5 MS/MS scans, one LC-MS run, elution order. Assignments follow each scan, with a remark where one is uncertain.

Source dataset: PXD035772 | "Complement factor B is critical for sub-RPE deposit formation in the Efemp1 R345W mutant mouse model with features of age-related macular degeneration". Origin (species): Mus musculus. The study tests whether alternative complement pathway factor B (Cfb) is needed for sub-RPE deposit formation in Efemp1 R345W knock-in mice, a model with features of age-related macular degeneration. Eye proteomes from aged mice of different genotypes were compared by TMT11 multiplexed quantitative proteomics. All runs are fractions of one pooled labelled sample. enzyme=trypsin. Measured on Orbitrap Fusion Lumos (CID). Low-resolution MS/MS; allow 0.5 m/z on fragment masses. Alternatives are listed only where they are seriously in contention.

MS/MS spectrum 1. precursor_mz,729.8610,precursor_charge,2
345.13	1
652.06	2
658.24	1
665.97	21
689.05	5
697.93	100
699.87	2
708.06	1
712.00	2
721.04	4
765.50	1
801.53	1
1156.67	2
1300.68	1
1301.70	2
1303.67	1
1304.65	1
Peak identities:
721.04: parent-H2O 2+
Potential peptides:
#1 [+229.1629]-DAMM[+15.9949]AM[+15.9949]NGK[+229.1629] 50%
#2 [+229.1629]-DAM[+15.9949]MAM[+15.9949]NGK[+229.1629] 40%

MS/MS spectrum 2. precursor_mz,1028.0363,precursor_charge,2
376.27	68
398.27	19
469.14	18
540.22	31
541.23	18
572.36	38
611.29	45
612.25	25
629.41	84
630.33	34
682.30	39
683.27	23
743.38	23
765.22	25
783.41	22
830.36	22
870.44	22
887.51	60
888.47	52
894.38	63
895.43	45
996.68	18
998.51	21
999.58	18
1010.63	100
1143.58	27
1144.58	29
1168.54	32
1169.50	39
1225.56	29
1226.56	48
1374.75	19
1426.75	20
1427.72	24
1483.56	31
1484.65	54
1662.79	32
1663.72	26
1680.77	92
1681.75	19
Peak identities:
376.27: y1
398.27: b5
469.14: b6
540.22: b7
572.36: y3
611.29: b8
629.41: y4
630.33: y4 13C
682.30: b9
683.27: b9 13C
743.38: y5
765.22: b10-H2O
783.41: b10
830.36: y6
870.44: y7-NH3
887.51: y7
894.38: b11-H2O
895.43: b11-H2O 13C
998.51: y8-NH3
1143.58: y9
1168.54: b13
1225.56: b14
1426.75: y12-H2O or b16
1427.72: y12-NH3
1483.56: b17
1662.79: b19-NH3
1663.72: b19-NH3 13C
Potential peptides:
#1 [+42.0106]-AAAAAAAAATEQQGSNGPVK[+229.1629] 99%
Molecular formula: C83[13C]4H144N25[15N]O31 | Cleavages seen: 13 of 19 | Residues whose order the peaks leave open: A1-A5, P18-V19

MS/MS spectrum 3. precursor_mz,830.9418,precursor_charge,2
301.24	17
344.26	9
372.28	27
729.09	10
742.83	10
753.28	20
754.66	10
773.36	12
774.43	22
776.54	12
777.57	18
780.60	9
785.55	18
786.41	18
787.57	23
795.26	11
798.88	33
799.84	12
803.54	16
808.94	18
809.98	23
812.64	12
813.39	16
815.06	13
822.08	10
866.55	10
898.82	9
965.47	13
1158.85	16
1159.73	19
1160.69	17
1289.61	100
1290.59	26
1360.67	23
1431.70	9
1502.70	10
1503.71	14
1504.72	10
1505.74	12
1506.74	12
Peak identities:
301.24: b1
344.26: a2
372.28: b2
787.57: b7
822.08: parent-H2O 2+
1289.61: y12
1290.59: y12 13C
1360.67: y13
Potential peptides:
#1 [+229.1629]-AAPGGGFQNIAC[+57.0215]LR 60%

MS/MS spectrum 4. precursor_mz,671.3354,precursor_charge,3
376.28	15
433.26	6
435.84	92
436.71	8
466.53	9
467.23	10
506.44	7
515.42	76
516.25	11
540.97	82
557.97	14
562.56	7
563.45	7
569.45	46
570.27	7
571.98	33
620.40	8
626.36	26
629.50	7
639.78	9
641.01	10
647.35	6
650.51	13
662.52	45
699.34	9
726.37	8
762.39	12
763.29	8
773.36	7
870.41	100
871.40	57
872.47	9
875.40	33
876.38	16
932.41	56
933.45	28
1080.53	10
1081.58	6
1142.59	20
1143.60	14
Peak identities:
433.26: y3
435.84: y7 2+
506.44: b8-H2O 2+
515.42: b8 2+
540.97: y9 2+
569.45: y10 2+
571.98: b9 2+
620.40: b10 2+
647.35: b4
762.39: b5
773.36: y6
870.41: y7
871.40: y7 13C
875.40: b6
876.38: b6 13C
932.41: b7
933.45: b7 13C
1080.53: y9
1081.58: y9 13C
1142.59: b9
1143.60: b9 13C
Potential peptides:
#1 [+229.1629]-TDSNDLGPLPPGWEER 90%
Molecular formula: C85[13C]4H135N22[15N]O30 | Cleavages seen: 8 of 15 | Residues whose order the peaks leave open: T1-N4, P11-W13, E14-R16

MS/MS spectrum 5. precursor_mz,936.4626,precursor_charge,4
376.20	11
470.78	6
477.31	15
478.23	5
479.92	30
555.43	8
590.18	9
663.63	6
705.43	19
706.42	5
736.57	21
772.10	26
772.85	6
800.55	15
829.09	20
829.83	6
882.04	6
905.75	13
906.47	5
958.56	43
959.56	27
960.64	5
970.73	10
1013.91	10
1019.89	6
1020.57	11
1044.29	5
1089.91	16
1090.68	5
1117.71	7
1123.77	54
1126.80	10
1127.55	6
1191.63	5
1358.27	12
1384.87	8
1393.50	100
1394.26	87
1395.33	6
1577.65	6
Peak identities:
376.20: y1
477.31: y2
478.23: y2 13C
479.92: y7 2+
555.43: b7 2+
705.43: y4
706.42: y4 13C
736.57: b10 2+
772.10: b11 2+
800.55: b12 2+
829.09: b13 2+
905.75: b15 2+
958.56: y7
959.56: y7 13C
970.73: b16 2+
1019.89: b17 2+
1044.29: y18 2+
1117.71: b19-H2O 2+
1126.80: b19 2+
1127.55: y21-H2O 2+
1393.50: b24 2+
Potential peptides:
#1 [+229.1629]-NHEEELQSFQAGGPGEVNVEM[+15.9949]DAAPGVDLTK[+229.1629] 90%
Molecular formula: C154[13C]8H254N40[15N]2O57S | Cleavages seen: 13 of 30 | Residues whose order the peaks leave open: N1-Q7, S8-Q10, P14-G15, N18-V19, E20-A24, P25-V27, D28-L29